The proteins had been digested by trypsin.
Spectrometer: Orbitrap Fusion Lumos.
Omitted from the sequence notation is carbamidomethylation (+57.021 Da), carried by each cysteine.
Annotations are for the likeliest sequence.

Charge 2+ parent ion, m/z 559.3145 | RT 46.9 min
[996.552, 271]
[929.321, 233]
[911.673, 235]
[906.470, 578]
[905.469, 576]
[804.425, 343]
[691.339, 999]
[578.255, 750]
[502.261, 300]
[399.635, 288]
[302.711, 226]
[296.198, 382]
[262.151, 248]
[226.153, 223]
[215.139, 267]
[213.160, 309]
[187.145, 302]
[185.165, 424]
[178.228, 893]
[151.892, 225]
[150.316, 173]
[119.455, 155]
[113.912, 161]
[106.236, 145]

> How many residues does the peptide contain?
The peptide is 10 residues long.

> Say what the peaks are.
262.151 y2 | 578.255 y5 | 691.339 y6 | 804.425 y7 | 905.469 y8 | 213.160 b2 | 296.198 b3-H2O | 185.165 a2 | 187.145 int. TI-CO | 215.139 int. TI | 906.470 y8 M+1

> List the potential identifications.
LVTIISNDSR (99%)

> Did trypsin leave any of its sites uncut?
Missed cleavages: none.

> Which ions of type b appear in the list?
b2.